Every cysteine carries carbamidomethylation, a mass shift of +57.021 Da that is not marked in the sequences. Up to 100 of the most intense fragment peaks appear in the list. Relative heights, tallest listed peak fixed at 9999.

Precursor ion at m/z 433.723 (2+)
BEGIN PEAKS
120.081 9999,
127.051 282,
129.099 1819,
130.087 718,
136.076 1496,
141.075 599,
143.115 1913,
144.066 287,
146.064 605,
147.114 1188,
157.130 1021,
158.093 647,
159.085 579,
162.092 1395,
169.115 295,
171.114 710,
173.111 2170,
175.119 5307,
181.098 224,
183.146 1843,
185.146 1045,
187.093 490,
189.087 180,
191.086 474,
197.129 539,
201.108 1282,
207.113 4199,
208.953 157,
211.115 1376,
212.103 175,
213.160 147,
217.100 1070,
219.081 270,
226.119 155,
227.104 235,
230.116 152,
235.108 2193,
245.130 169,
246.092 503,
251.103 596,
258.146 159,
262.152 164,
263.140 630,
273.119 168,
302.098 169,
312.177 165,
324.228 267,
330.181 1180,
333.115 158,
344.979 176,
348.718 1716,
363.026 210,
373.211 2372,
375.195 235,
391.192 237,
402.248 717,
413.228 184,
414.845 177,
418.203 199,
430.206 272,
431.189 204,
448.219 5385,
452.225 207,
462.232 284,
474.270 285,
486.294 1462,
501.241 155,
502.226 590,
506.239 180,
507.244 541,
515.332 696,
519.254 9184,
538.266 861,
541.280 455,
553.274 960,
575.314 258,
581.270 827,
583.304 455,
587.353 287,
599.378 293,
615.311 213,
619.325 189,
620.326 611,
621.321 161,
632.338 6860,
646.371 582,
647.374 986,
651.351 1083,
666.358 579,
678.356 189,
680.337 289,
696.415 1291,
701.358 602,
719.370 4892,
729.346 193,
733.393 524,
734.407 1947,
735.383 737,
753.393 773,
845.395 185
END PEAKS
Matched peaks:
120.08,imm(F)
158.09,y1-NH3
175.12,y1
207.11,a2
212.10,AGT-H2O internal
217.10,b2-H2O
230.12,AGT internal
235.11,b2
273.12,y2-NH3
330.18,b3-H2O
391.19,y3
430.21,y4-H2O
431.19,y4-NH3
448.22,y4
501.24,y5-H2O
502.23,y5-NH3
519.25,y5
615.31,y6-NH3
632.34,y6
701.36,y7-H2O
719.37,y7
Assignment: FSLAGTDR
Estimated confidence: 99%
Modifications: none
Molecular formula: C37H59N11O13
Calculated mass: 865.4294 Da
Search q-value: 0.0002
Protein's organism: Brucella abortus
Neutral mass: 865.431 Da
Residues whose order the peaks leave open: T6-D7

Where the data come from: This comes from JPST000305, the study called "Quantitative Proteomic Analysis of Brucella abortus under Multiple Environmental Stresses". This one is from Brucella abortus. Conditions of this sample: strain: 104-M; material: cells. Enzyme: trypsin. The instrument was Q Exactive.